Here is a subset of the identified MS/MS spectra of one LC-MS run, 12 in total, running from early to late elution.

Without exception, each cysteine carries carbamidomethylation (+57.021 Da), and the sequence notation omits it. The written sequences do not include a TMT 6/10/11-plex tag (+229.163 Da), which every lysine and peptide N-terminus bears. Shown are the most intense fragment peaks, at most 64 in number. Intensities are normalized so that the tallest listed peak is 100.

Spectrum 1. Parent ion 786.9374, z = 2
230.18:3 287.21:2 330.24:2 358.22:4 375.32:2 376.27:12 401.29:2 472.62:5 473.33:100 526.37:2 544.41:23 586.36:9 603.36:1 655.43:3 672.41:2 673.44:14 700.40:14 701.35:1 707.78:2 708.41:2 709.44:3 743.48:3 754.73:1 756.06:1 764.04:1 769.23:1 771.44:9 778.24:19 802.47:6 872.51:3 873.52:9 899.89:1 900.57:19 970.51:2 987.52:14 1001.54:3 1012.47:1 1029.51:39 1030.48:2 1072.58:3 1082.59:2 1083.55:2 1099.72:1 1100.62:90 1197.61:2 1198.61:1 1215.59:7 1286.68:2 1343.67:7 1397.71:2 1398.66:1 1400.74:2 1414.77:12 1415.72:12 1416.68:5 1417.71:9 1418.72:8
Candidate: GADINAEEAPK
Confidence in the match: 99%
Theoretical neutral mass: 1571.8561 Da
Error: +2.6 ppm
From protein: Calcium/calmodulin-dependent protein kinase type IV (CAMK4, Q16566)
Species: Homo sapiens
Peak identities: 376.27 y1+ +K, 473.33 y2+ +P, 544.41 y3+ +A, 673.44 y4+ +E, 802.47 y5+ +E, 873.52 y6+ +A, 987.52 y7+ +N, 1100.62 y8+ +I, 1215.59 y9+ +D, 1286.68 y10+ +A, 287.21 b1+ +G, 358.22 b2+ +A, 586.36 b4+ +DI, 700.40 b5+ +N, 771.44 b6+ +A, 900.57 b7+ +E, 1029.51 b8+ +E, 526.37 y3-H2O+, 655.43 y4-H2O+, 1012.47 b8-NH3+, 330.24 a2+, 672.41 a5+, 743.48 a6+, 872.51 a7+, 1001.54 a8+, 1072.58 a9+, 778.24 precursor-H2O++, 701.35 b5+ iso1, 1030.48 b8+ iso1

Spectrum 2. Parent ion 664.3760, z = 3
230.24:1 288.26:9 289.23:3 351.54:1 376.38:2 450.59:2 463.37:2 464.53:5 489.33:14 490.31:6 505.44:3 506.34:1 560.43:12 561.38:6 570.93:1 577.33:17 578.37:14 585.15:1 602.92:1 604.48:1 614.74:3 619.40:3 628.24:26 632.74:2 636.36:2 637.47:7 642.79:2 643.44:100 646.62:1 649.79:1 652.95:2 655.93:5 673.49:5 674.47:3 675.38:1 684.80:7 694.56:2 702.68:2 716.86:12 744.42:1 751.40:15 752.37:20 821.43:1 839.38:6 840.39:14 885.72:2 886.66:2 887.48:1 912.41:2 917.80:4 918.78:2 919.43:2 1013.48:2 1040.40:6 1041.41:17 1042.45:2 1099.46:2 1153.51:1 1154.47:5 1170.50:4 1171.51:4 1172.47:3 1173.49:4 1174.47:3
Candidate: KNPEM(ox)EDLPSK
Confidence in the match: 90%
Theoretical neutral mass: 1990.1014 Da
Error: +2.4 ppm
From protein: Nuclear valosin-containing protein-like (NVL, O15381)
Species: Homo sapiens
Peak identities: 376.38 y1+ +K, 560.43 y3+ +PS, 464.53 b4++, 716.86 b8++, 561.38 y3+ iso1

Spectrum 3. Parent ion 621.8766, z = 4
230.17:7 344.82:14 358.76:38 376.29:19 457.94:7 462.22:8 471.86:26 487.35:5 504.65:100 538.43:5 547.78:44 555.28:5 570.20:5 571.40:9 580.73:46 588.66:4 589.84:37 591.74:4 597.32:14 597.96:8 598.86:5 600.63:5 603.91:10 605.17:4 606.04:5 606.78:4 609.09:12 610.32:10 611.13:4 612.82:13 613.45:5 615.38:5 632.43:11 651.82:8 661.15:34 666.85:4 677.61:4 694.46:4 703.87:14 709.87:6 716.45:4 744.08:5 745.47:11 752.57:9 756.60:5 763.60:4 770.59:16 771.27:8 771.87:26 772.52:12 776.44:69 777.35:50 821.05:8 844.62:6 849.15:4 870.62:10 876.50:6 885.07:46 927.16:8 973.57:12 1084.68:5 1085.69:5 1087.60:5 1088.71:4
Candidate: KEPEPKDEVLQQK
Confidence in the match: 99%
Theoretical neutral mass: 2483.4771 Da
Error: +0.1 ppm
From protein: Microtubule-associated protein 1A (MAP1A, P78559)
Species: Homo sapiens
Peak identities: 376.29 y1+ +K, 632.43 y3+ +QQ, 745.47 y4+ +L, 844.62 y5+ +V, 973.57 y6+ +E, 771.87 y9++ +PKD, 885.07 y11++ +PE, 716.45 b2+ +KE, 358.76 b2++, 471.86 b4++ +PE, 756.60 b7++ +PKD, 504.65 b7+++, 821.05 b8++ +E, 547.78 b8+++, 870.62 b9++ +V, 580.73 b9+++, 927.16 b10++ +L, 661.15 b11+++ +Q, 703.87 b12+++ +Q, 615.38 y3-NH3+

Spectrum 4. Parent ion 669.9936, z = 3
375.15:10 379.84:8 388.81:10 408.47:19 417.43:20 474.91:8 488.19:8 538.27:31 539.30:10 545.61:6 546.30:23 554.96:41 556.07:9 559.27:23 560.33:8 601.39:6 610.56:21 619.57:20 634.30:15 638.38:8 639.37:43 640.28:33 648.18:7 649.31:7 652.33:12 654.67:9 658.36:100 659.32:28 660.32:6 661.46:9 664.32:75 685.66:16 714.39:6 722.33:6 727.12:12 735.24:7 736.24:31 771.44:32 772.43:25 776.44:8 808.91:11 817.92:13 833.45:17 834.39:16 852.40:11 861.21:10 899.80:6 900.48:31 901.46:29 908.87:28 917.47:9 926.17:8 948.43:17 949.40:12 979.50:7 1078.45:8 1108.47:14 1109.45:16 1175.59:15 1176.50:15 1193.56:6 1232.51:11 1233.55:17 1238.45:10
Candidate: EEAVLECDGHTYSLR
Confidence in the match: 99%
Theoretical neutral mass: 2006.9570 Da
Error: +1.0 ppm
From protein: Paladin (PALD1, Q9ULE6)
Species: Homo sapiens
Peak identities: 375.15 y3+ +SLR, 538.27 y4+ +Y, 639.37 y5+ +T, 776.44 y6+ +H, 388.81 y6++, 833.45 y7+ +G, 417.43 y7++, 948.43 y8+ +D, 474.91 y8++, 1108.47 y9+ +C, 554.96 y9++, 619.57 y10++ +E, 488.19 b2+ +EE, 559.27 b3+ +A, 658.36 b4+ +V, 771.44 b5+ +L, 900.48 b6+ +E, 1175.59 b8+ +CD, 1232.51 b9+ +G, 685.66 b10++ +H, 736.24 b11++ +T, 861.21 b13++ +YS, 917.47 b14++ +L, 664.32 precursor-H2O+++, 539.30 y4+ iso1, 560.33 b3+ iso1, 659.32 b4+ iso1, 949.40 y8+ iso1

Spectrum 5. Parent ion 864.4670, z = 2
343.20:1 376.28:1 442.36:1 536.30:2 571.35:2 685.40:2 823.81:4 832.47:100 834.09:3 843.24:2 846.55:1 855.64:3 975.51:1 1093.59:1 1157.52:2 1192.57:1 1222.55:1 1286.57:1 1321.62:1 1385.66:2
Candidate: LVENGGM(ox)FVCK
Confidence in the match: 90%
Theoretical neutral mass: 1726.9152 Da
Error: +2.5 ppm
From protein: Transcription elongation factor SPT5 (SUPT5H, O00267)
Species: Homo sapiens
Peak identities: 376.28 y1+ +K, 536.30 y2+ +C, 343.20 b1+ +L, 571.35 b3+ +VE, 685.40 b4+ +N, 1093.59 b8+, 1192.57 b9+ +V, 855.64 precursor-H2O++

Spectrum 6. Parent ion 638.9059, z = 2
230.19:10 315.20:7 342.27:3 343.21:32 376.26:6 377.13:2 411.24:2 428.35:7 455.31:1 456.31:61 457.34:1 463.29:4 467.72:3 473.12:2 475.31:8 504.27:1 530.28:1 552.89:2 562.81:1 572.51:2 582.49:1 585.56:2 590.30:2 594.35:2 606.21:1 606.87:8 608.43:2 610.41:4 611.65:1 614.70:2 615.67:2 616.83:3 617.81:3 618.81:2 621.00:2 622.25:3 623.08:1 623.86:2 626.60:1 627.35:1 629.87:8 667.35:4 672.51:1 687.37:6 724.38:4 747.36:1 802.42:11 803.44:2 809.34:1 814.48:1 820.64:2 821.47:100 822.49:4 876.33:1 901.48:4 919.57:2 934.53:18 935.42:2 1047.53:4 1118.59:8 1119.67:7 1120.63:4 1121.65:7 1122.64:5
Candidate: LLPGGFSK
Confidence in the match: 99%
Theoretical neutral mass: 1275.7957 Da
Error: +1.2 ppm
From protein: Diacylglycerol kinase theta (DGKQ, P52824)
Species: Homo sapiens
Peak identities: 376.26 y1+ +K, 463.29 y2+ +S, 724.38 y5+ +GGF, 821.47 y6+ +P, 934.53 y7+ +L, 467.72 y7++, 343.21 b1+ +L, 456.31 b2+ +L, 814.48 b6+, 901.48 b7+ +S, 315.20 a1+, 428.35 a2+, 629.87 precursor-H2O++, 377.13 y1+ iso1, 457.34 b2+ iso1, 822.49 y6+ iso1, 935.42 y7+ iso1

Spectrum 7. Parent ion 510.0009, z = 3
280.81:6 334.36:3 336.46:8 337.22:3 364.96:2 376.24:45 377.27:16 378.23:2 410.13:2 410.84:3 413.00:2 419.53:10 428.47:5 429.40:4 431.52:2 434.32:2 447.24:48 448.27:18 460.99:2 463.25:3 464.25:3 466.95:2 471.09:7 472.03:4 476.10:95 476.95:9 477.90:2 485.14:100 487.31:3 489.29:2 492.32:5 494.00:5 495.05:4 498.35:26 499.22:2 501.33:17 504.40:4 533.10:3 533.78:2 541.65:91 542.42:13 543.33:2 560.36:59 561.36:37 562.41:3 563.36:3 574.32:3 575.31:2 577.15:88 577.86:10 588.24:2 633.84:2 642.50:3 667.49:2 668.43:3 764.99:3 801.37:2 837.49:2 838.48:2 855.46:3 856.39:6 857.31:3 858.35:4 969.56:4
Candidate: LQPVSTILAK
Confidence in the match: 99%
Theoretical neutral mass: 1526.9802 Da
Error: +0.5 ppm
From protein: Probable helicase with zinc finger domain (HELZ, P42694)
Species: Homo sapiens
Peak identities: 376.24 y1+ +K, 447.24 y2+ +A, 560.36 y3+ +L, 855.46 b6+, 485.14 b7++ +I, 541.65 b8++ +L, 577.15 b9++ +A, 419.53 b6-H2O++, 476.10 b7-H2O++, 377.27 y1+ iso1, 448.27 y2+ iso1

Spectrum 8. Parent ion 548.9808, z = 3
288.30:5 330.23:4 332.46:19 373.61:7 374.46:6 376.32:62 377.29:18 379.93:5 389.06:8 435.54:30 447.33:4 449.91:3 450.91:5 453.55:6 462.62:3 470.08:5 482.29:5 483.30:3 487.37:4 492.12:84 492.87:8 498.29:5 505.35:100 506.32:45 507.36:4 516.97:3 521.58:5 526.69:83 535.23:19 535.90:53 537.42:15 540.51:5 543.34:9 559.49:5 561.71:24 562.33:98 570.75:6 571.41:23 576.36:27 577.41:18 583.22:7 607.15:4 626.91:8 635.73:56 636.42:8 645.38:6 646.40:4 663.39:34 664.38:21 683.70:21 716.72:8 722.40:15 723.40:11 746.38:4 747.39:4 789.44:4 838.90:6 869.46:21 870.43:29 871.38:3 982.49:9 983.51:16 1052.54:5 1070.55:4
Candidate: SIYEFLSAEK
Confidence in the match: 99%
Theoretical neutral mass: 1643.9176 Da
Error: +1.8 ppm
From protein: Sacsin (SACS, Q9NZJ4)
Species: Homo sapiens
Peak identities: 376.32 y1+ +K, 505.35 y2+ +E, 576.36 y3+ +A, 663.39 y4+ +S, 332.46 y4++, 389.06 y5++ +L, 1052.54 y7+ +EF, 526.69 y7++, 722.40 b4+, 869.46 b5+ +F, 435.54 b5++, 982.49 b6+ +L, 492.12 b6++, 535.23 b7++ +S, 635.73 b9++ +AE, 487.37 y2-H2O+, 645.38 y4-H2O+, 561.71 b8-H2O++, 543.34 precursor-H2O+++, 377.29 y1+ iso1, 506.32 y2+ iso1

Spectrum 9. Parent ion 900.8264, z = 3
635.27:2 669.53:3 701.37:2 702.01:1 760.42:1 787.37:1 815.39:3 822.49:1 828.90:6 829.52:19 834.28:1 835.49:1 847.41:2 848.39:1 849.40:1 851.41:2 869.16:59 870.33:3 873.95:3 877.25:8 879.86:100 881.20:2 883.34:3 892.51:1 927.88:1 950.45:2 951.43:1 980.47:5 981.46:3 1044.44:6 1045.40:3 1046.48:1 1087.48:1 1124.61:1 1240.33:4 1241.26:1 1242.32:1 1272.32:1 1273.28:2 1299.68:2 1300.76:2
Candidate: CGSLLSPLLEKPPPSWSAM(ox)R
Confidence in the match: 90%
Theoretical neutral mass: 2699.4545 Da
Error: +1.1 ppm
From protein: DNA-directed RNA polymerase I subunit RPA2 (POLR1B, Q9H9Y6)
Species: Homo sapiens
Peak identities: 1044.44 y9+, 828.90 b11++, 1045.40 y9+ iso1

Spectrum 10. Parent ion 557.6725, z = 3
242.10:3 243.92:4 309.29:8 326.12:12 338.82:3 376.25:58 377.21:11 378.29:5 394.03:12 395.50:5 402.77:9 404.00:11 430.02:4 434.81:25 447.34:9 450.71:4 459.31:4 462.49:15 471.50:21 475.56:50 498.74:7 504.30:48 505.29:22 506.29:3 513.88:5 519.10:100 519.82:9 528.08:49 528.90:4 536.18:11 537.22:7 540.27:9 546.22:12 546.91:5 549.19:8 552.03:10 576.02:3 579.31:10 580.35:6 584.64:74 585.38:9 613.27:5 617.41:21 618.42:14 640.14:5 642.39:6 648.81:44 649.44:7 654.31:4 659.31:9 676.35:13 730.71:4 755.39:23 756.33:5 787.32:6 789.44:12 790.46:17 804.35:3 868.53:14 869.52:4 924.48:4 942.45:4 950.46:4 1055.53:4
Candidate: GPNGVWTLLQK
Confidence in the match: 95%
Theoretical neutral mass: 1669.9921 Da
Error: +2.1 ppm
From protein: NAD-dependent protein deacetylase sirtuin-7 (SIRT7, Q9NRC8)
Species: Homo sapiens
Peak identities: 376.25 y1+ +K, 504.30 y2+ +Q, 617.41 y3+ +L, 309.29 y3++, 654.31 b5+, 471.50 b7++ +WT, 528.08 b8++ +L, 584.64 b9++ +L, 648.81 b10++ +Q, 924.48 b7-NH3+, 462.49 b7-H2O++, 519.10 b8-H2O++, 552.03 precursor-H2O+++, 377.21 y1+ iso1, 505.29 y2+ iso1

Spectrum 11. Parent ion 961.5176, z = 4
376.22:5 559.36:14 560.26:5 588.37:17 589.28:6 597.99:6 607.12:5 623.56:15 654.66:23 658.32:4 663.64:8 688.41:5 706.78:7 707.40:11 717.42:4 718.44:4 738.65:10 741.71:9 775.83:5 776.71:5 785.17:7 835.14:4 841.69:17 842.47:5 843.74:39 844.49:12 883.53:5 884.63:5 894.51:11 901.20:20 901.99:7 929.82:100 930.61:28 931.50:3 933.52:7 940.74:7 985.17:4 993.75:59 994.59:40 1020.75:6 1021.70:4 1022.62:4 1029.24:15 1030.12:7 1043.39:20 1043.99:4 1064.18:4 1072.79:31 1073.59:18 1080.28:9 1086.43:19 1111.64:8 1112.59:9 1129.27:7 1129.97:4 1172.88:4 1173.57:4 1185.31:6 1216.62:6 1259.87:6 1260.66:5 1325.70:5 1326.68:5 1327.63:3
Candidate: SIEPGGIDITLSSSLSQAGDPITEGNKEPDK
Confidence in the match: 99%
Theoretical neutral mass: 3842.0405 Da
Error: +0.2 ppm
From protein: Nuclear receptor coactivator 7 (NCOA7, Q8NI08)
Species: Homo sapiens
Peak identities: 376.22 y1+ +K, 588.37 y3+ +PD, 717.42 y4+ +E, 623.56 y7++ +GNK, 738.65 y9++ +TE, 843.74 y11++ +PI, 901.20 y12++ +D, 929.82 y13++ +G, 1029.24 y15++ +QA, 1072.79 y16++ +S, 1129.27 y17++ +L, 1172.88 y18++ +S, 1259.87 y20++ +SS, 559.36 b3+ +SIE, 883.53 b7+, 1111.64 b9+ +DI, 1325.70 b11+ +TL, 993.75 b18++, 841.69 b15-H2O++, 560.26 b3+ iso1, 589.28 y3+ iso1, 1326.68 b11+ iso1

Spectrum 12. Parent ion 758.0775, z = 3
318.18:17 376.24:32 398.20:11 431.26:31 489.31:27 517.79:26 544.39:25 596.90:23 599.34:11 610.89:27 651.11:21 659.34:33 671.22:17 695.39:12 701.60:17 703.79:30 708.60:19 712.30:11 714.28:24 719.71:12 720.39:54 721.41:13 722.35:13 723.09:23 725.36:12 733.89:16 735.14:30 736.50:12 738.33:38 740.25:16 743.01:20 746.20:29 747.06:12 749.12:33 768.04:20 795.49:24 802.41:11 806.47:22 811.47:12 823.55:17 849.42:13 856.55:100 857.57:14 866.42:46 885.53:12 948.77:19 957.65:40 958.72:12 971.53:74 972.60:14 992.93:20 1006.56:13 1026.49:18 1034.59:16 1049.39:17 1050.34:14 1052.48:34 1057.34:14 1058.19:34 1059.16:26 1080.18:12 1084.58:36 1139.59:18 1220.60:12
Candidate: LRPNIPNWWQSYEALR
Confidence in the match: 99%
Theoretical neutral mass: 2271.2116 Da
Error: -0.4 ppm
From protein: Activin receptor type-1B (ACVR1B, P36896)
Species: Homo sapiens
Peak identities: 738.33 y6+, 866.42 y7+ +Q, 1052.48 y8+ +W, 725.36 y11++ +PNW, 823.55 b5+, 1034.59 b7+ +PN, 1220.60 b8+ +W, 703.79 b9++ +W, 768.04 b10++ +Q, 811.47 b11++ +S, 957.65 b13++ +YE, 992.93 b14++ +A, 1049.39 b15++ +L, 849.42 y7-NH3+, 806.47 b5-NH3+, 517.79 b7++ or y8-H2O++, 610.89 b8++ or y9-H2O++

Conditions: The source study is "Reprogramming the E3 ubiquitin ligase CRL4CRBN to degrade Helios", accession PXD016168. Species: Homo sapiens. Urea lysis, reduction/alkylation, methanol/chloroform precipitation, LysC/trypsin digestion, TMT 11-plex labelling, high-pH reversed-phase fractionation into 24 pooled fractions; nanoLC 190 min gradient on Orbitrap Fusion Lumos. Conditions of this sample: run type: fraction series; strain: Jurkat; material: cells; health: T-cell acute lymphoblastic leukemia cell line; time: 4 hours; tmt channels: vehicle (DMSO) x3, ALV1 1 µM, ALV2 1 µM; fraction: 4. enzyme=trypsin. Acquisition: CID on Orbitrap Fusion Lumos. Expect fragment mass errors of up to 0.5 m/z.